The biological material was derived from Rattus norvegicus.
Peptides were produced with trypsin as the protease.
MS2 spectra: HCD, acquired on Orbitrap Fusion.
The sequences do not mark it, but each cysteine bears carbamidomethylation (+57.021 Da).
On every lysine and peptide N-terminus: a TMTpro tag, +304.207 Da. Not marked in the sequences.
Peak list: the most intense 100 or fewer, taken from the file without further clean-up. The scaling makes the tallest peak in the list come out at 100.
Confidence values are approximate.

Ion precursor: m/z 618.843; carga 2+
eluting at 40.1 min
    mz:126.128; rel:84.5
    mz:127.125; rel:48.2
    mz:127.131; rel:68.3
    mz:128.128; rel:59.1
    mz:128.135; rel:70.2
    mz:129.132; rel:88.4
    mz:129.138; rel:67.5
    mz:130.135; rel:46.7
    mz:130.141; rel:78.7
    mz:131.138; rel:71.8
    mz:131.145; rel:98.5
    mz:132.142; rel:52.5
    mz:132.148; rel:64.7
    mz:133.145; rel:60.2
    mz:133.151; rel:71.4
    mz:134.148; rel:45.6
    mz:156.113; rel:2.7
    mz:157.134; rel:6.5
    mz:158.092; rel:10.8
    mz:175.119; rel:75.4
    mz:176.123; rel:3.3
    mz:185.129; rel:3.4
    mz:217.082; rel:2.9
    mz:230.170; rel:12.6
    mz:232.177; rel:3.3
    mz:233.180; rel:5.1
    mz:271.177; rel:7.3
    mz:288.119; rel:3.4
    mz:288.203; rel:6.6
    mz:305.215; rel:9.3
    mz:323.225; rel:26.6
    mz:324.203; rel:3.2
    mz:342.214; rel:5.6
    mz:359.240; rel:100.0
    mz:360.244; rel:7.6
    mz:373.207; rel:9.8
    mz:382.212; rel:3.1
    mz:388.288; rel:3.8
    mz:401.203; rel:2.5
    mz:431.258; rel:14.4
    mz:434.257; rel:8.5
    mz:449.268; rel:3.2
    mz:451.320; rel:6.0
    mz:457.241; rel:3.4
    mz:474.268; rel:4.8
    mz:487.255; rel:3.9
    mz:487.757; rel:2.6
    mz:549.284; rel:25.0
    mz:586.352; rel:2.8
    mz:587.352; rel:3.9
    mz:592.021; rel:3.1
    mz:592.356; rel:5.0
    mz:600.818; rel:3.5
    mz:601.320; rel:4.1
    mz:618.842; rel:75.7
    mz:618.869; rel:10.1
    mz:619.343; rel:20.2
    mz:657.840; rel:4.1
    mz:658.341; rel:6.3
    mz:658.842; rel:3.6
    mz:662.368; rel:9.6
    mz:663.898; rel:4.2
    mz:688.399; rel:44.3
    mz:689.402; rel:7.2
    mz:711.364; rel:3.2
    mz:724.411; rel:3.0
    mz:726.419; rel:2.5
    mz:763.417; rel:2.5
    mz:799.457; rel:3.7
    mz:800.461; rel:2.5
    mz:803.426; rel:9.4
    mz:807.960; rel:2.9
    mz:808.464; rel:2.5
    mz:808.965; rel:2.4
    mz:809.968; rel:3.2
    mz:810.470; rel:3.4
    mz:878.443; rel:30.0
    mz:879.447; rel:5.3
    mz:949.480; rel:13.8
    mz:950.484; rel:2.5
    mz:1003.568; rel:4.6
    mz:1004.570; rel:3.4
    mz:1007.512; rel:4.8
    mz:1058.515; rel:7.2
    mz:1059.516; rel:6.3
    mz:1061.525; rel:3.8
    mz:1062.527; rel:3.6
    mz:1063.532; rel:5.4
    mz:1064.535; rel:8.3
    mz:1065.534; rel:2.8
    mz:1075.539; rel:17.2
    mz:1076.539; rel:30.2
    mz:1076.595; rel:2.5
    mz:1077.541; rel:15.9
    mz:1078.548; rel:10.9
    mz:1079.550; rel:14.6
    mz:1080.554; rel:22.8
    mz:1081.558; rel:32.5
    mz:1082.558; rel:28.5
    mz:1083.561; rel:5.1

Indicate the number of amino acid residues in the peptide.
The peptide has 8 residues.

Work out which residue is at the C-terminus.
The residue is arginine (R).

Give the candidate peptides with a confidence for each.
EDLTDAIR (confident, 99%)

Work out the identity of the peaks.
126.128,reporter ion
127.125,reporter ion
127.131,reporter ion
128.128,reporter ion
128.135,reporter ion
129.132,reporter ion
129.138,reporter ion
130.135,reporter ion
130.141,reporter ion
131.138,reporter ion
131.145,reporter ion
132.142,reporter ion
132.148,reporter ion
133.145,reporter ion
133.151,reporter ion
134.148,reporter ion
157.134,internal-AI-CO
158.092,y1-NH3
175.119,y1
176.123,y1 isotope
185.129,internal-AI
217.082,internal-TD
271.177,y2-NH3
288.119,internal-TDA
288.203,y2
305.215,tag ion
342.214,y3-NH3
359.240,y3
360.244,y3 isotope
401.203,internal-LTDA
434.257,b1
457.241,y4-NH3
474.268,y4
549.284,b2
618.842,precursor++
619.343,precursor++ isotope
662.368,b3
688.399,y6
689.402,y6 isotope
763.417,b4
803.426,y7
878.443,b5
879.447,b5 isotope
949.480,b6
950.484,b6 isotope

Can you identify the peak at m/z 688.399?
You are looking at y6 at m/z 688.399, which corresponds to the last 6 residues (LTDAIR), charge 1+.

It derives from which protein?
Similar to RIKEN cDNA 9330182L06 (Predicted), isoform CRA_a (Elapor2, A6K224), residues 377 to 384; the same sequence is also encoded elsewhere (other genes: 1).

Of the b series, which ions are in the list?
b1, b2, b3, b4, b5 and b6.